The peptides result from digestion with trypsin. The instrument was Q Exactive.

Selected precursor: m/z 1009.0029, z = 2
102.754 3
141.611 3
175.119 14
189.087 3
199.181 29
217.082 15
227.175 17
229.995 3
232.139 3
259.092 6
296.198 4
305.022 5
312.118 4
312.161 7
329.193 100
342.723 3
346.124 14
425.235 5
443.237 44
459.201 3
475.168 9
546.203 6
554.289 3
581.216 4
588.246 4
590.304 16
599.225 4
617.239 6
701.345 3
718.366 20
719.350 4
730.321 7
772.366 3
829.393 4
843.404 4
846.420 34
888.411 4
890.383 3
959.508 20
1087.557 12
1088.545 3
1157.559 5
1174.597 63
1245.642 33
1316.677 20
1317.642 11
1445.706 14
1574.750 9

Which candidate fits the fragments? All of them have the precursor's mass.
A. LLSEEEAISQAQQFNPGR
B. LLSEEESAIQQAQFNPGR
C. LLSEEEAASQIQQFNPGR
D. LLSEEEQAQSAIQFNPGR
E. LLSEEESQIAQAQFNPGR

It's C: LLSEEEAASQIQQFNPGR.

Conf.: 99%
Peak annotations:
175.119	y1+
189.087	internal SE-CO
199.181	a2+
217.082	internal SE
227.175	b2+
232.139	y2+
259.092	internal EE
296.198	b3-H2O+
312.161	y3-NH3+
329.193	y3+
346.124	internal SEE
425.235	b4-H2O+
443.237	y4+
475.168	internal SEEE
554.289	b5-H2O+
590.304	y5+
701.345	b6+
718.366	y6+
772.366	b7+
829.393	y7-NH3+
843.404	b8+
846.420	y7+
959.508	y8+
1087.557	y9+
1157.559	y10-NH3+
1174.597	y10+
1245.642	y11+
1316.677	y12+
1445.706	y13+
1574.750	b14+